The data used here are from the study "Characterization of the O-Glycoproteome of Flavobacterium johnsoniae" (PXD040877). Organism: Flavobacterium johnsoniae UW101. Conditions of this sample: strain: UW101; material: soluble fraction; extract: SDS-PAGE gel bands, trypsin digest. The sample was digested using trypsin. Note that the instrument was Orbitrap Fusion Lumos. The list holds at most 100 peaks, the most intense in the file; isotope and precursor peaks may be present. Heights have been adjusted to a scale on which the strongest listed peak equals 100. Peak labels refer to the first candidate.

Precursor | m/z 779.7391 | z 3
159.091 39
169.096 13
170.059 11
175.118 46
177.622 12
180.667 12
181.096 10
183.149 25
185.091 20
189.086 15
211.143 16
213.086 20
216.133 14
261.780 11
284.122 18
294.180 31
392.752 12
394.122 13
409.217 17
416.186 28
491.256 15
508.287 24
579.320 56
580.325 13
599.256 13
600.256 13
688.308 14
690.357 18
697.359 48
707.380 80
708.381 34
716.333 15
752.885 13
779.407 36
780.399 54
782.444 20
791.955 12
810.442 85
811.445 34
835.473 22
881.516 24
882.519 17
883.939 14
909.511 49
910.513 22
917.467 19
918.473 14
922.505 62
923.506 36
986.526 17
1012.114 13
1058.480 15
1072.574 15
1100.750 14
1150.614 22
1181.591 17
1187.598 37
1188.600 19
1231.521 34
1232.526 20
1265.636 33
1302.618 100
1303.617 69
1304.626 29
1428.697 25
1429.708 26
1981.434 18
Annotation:
175.12: y1 +R
409.22: y3 +AY
508.29: y4 +V
579.32: y5 +A
707.38: y6 +Q
835.47: y7 +K
922.51: y8 +S
1150.61: y10 +DL
1265.64: y11 +D
1428.70: y12 +Y
416.19: b4
697.36: b7 +PAL
810.44: b8 +I
909.51: b9 +V
1072.57: b10 +Y
1187.60: b11 +D
1302.62: b12 +D
491.26: y4-NH3
690.36: y6-NH3
782.44: a8
881.52: a9
169.10: int(PA)
216.13: int(SK)
394.12: int(YDD)
580.33: y5 isotope
708.38: y6 isotope
811.45: b8 isotope
882.52: a9 isotope
910.51: b9 isotope
923.51: y8 isotope
1188.60: b11 isotope
1303.62: b12 isotope
1304.63: b12 2nd isotope
1429.71: y12 isotope
Assignment: DSGRPALIVYDDLSKQAVAYR
Certainty: 99%
PTMs: none | Monoisotopic mass: 2336.2125 Da | Protein: ATP synthase subunit alpha (atpA, A5FL34) | Position in protein: 258-278 | Neutral mass: 2336.195 Da